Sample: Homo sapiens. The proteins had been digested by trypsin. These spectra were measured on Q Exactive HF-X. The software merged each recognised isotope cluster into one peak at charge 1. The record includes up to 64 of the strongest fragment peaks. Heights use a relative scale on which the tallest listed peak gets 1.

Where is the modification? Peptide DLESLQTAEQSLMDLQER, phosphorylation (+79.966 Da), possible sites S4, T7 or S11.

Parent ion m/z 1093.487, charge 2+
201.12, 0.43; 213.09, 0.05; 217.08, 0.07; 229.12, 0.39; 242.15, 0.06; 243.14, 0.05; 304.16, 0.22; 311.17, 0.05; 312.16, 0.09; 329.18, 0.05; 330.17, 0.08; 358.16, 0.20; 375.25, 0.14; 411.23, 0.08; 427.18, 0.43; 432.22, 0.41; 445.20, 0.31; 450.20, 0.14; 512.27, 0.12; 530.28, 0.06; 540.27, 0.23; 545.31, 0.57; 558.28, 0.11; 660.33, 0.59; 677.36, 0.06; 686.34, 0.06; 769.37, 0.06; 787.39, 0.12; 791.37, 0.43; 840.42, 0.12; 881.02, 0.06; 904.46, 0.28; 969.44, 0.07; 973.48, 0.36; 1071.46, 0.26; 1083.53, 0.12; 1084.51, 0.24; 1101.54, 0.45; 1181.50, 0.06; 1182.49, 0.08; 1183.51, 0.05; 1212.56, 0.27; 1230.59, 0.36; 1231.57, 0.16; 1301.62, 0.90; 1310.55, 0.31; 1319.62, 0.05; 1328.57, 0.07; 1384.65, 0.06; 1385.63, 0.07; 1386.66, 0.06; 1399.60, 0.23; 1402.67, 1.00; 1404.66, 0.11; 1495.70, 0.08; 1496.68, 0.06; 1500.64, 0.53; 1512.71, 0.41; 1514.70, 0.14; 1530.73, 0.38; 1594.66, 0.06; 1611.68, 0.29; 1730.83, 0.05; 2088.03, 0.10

Site: S11. Peptide: DLESLQTAEQS(ph)LMDLQER. S11 accounts for b7 at 787.39, y8 at 1071.46 and y11 at 1399.60, which T7 cannot do. The ions b4 at 445.20, y8 at 1071.46 and y12 at 1500.64 fit S11 and not S4.

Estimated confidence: very high
Ion assignments:
- 1402.67: y12-H3PO4
- 1301.62: y11-H3PO4
- 660.33: y5
- 545.31: y4
- 1500.64: y12
- 1101.54: y9-H3PO4
- 427.18: b4-H2O
- 201.12: a2
- 791.37: y6
- 432.22: y3
- 229.12: b2
- 1530.73: y13-H3PO4
- 973.48: y8-H3PO4
- 1230.59: y10-H3PO4
- 445.20: b4
- 1310.55: y10-H2O
- 1611.68: y13-NH3
- 904.46: y7
- 1071.46: y8
- 1399.60: y11
- 540.27: b5-H2O
- 304.16: y2
- 358.16: b3
- 840.42: b8-H2O
- 787.39: b7
- 558.28: b5
- 1182.49: y9-NH3
- 330.17: a3
- 217.08: int(ES)
- 1328.57: y10
- 1181.50: y9-H2O
- 242.15: int(LQ)
- 686.34: b6
- 769.37: b7-H2O
- 530.28: a5
- 1730.83: y15-H3PO4
- 329.18: int(SLQ)
- 243.14: int(LE)
- 311.17: int(SLQ-H2O)